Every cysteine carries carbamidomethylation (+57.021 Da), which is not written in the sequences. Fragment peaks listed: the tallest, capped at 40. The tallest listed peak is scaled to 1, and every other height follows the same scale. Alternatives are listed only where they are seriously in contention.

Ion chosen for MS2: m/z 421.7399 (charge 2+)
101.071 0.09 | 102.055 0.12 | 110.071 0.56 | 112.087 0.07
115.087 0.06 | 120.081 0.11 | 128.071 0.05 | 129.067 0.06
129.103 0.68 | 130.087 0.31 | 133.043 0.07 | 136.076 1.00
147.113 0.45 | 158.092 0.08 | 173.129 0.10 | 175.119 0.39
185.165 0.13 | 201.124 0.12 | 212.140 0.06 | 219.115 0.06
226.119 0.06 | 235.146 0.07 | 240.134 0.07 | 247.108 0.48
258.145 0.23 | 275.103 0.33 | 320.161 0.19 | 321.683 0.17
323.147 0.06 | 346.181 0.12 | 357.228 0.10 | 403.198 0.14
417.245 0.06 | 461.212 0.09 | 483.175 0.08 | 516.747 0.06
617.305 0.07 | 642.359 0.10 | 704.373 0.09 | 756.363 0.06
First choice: ISPQGAAAK (0.90)
Precursor error: -0.6 ppm | Matched intensity: 29% | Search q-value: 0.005 | Precursor neutral mass: 841.465 Da | Residues whose order the peaks leave open: I1-S2, P3-Q4, G5-A8
Fragment ions: 101.071 -> Q immonium; 129.103 -> y1-H2O; 130.087 -> y1-NH3; 147.113 -> y1; 173.129 -> a2; 201.124 -> b2; 321.683 -> y7 2+; 417.245 -> y5; 642.359 -> y7

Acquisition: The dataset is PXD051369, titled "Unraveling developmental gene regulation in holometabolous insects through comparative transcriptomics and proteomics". The biological source of the sample is Bombyx mori. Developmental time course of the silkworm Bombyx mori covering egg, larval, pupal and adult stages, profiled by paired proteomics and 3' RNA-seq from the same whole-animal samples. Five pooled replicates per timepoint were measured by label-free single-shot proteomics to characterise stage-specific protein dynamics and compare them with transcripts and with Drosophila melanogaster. Sample details: material: whole animal; time: pupa, day 3 post-pupation; stage: pupa. The protein sample was treated with trypsin for digestion. Instrument and fragmentation method: Orbitrap Exploris 480, HCD.